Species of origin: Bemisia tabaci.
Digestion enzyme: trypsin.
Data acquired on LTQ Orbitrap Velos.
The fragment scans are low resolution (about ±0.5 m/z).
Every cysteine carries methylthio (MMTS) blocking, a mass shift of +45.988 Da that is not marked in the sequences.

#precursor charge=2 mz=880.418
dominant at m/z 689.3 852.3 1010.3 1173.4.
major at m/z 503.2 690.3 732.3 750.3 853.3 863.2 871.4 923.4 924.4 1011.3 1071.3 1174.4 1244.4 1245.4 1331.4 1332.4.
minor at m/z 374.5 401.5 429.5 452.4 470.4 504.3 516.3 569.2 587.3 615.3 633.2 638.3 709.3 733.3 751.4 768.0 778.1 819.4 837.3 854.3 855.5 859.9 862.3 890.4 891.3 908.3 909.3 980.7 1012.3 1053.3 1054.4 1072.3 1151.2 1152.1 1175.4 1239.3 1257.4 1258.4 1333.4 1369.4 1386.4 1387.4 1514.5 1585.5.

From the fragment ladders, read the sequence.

Precursor m/z = 880.418, charge = 2+, neutral mass = 1758.821 Da.

y series (read from the C-terminus; start 19.018, water plus a proton):
y(n) 503.2: +484.2 = a stretch that the mass alone does not identify
y(n) 689.3: +186.1 = W
y(n) 852.3: +163.0 = Y
y(n) 923.4: +71.1 = A
y(n) 1010.3: +86.9 = S
y(n) 1173.4: +163.1 = Y
y(n) 1244.4: +71.0 = A
y(n) 1331.4: +87.0 = S
The gap from the last y ion to the whole peptide (MH+) is 428.4, which corresponds to a stretch that the mass alone does not identify

b fragments, read from the N-terminus, starting with one proton (1.007):
b(n) 516.3: +515.3 = a stretch that the mass alone does not identify
b(n) 587.3: +71.0 = A
b(n) 750.3: +163.0 = Y
b(n) 837.3: +87.0 = S
b(n) 908.3: +71.0 = A
b(n) 1071.3: +163.0 = Y
b(n) 1257.4: +186.1 = W
b(n) 1386.4: +129.0 = E
b(n) 1514.5: +128.1 = K/Q
b(n) 1585.5: +71.0 = A
Difference between MH+ less water and the last b ion: 156.3 = R

Putting the steps together: <428.4>SAYSAYWE(K/Q)AR. This is not a full sequence.

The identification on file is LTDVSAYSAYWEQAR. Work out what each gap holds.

428.4 = LTDV (calculated 428.227)
Peptide mass: 1758.821 Da (calculated).

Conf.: high, 99%
Peak labels:
mz,ion
503.2,y4
504.3,y4 M+1
516.3,b5
569.2,b6-18
587.3,b6
689.3,y5
690.3,y5 M+1
732.3,b7-18
733.3,b7-18 M+1
750.3,b7
751.4,b7 M+1
819.4,b8-18
837.3,b8
852.3,y6
853.3,y6 M+1
871.4,precursor-18^2
890.4,b9-18
891.3,b9-18 M+1
908.3,b9
909.3,b9 M+1
923.4,y7
924.4,y7 M+1
1010.3,y8
1011.3,y8 M+1
1053.3,b10-18
1054.4,b10-18 M+1
1071.3,b10
1072.3,b10 M+1
1173.4,y9
1174.4,y9 M+1
1244.4,y10
1245.4,y10 M+1
1257.4,b11
1258.4,b11 M+1
1331.4,y11
1332.4,y11 M+1
1386.4,b12
1387.4,b12 M+1
1514.5,b13
1585.5,b14